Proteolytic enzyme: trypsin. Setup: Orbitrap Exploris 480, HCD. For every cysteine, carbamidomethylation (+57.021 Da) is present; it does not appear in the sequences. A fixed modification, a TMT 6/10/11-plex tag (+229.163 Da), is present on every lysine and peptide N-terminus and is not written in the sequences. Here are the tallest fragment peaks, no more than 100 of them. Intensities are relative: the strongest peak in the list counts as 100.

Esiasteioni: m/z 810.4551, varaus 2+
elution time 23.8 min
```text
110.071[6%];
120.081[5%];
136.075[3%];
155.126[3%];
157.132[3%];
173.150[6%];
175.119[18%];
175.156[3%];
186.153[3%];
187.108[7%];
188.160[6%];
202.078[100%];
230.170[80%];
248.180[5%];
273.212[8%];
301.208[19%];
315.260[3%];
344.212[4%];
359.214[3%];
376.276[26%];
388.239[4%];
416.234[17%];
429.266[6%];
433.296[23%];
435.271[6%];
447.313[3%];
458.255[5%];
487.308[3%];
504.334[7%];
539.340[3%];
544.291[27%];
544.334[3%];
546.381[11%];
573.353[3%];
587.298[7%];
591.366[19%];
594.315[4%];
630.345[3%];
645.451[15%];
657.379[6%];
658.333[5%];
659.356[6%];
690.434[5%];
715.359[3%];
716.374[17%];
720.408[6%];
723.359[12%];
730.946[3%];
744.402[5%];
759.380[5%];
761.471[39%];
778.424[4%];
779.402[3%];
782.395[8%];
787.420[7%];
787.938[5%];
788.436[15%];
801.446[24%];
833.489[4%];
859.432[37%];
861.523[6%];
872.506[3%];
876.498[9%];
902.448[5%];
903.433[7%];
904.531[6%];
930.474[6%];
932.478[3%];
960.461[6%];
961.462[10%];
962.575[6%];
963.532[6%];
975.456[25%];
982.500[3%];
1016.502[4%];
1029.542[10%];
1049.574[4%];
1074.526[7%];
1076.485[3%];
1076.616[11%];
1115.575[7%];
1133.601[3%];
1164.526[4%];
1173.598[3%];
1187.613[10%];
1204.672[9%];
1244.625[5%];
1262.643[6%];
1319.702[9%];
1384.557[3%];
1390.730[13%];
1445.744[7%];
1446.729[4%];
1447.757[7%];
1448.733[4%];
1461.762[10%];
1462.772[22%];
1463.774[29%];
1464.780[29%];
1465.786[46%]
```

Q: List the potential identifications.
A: GTVNDAIEGTGK - 99%

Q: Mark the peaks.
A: whole tag (230.17), y1 (376.28), b2 (388.24), y2 (433.30), b3 (487.31), y4-H2O (573.35), y4 (591.37), b5 (716.37), y5 (720.41), b6 (787.42), prec-H2O++ (801.45), y6 (833.49), y7 (904.53), b8 (1029.54), y9 (1133.60), b10 (1187.61), b11 (1244.63)

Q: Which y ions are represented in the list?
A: y1, y2, y4, y5, y6, y7 and y9.

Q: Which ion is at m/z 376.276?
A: For m/z 376.276, the assignment is y1: the last residue (K), charge 1+.

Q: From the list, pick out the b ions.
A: b2, b3, b5, b6, b8, b10 and b11.

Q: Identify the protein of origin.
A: Outer membrane protein beta-barrel domain-containing protein (EU348_13410, A0A411DP24, Chryseobacterium indologenes), residues 42 to 53.